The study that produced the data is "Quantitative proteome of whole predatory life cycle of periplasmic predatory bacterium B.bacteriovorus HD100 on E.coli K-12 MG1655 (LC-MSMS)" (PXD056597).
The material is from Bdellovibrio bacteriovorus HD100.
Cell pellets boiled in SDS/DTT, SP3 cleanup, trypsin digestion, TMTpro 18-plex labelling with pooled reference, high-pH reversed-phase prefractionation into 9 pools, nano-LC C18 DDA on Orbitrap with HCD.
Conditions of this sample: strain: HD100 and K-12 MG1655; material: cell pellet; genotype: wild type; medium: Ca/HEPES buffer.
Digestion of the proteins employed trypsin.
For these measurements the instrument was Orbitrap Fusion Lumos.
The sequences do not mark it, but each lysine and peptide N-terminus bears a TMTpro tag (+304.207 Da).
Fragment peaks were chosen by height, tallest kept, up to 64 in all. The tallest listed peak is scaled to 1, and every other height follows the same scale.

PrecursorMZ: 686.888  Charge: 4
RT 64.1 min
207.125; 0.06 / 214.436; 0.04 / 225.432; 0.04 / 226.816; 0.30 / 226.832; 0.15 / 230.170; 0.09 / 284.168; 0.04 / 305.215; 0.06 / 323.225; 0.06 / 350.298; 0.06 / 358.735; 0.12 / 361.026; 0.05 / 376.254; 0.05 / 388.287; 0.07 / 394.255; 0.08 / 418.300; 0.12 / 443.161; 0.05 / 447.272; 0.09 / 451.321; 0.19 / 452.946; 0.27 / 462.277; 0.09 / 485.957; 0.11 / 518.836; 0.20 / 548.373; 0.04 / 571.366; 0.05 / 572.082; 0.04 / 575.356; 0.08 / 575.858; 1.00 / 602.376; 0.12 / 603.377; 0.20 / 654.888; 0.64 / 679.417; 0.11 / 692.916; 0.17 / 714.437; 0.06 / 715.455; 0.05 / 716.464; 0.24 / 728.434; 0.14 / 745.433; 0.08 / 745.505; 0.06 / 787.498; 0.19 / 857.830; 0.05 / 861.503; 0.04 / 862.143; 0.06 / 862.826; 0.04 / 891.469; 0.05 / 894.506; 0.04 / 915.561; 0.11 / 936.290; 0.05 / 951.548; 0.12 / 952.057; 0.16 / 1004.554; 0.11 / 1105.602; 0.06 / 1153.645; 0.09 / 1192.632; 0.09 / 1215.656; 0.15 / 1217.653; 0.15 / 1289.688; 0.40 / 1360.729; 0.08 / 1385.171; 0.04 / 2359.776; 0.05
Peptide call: ALDKNPHAPSTTSALWIASR - 0.90
Modifications: only the fixed ones
Chemical formula: C110[13C]14H200N30[15N]4O35
Matched intensity: 35%
Cleavages seen: 9 of 19
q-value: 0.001
Protein: Putative soluble lytic transglycosylase (mltE, Q6MNV6)
Location: 332-351
Residues whose order the peaks leave open: L2-K4, P6-H7, T12-A14, L15-R20
Matched peaks:
745.43	y6
1004.55	y9
1105.60	y10
1192.63	y11
1289.69	y12
1360.73	y13
376.25	b1
518.84	b4^2+
575.86	b5^2+
692.92	b7^2+
462.28	b7^3+
728.43	b8^2+
485.96	b8^3+
305.22	whole tag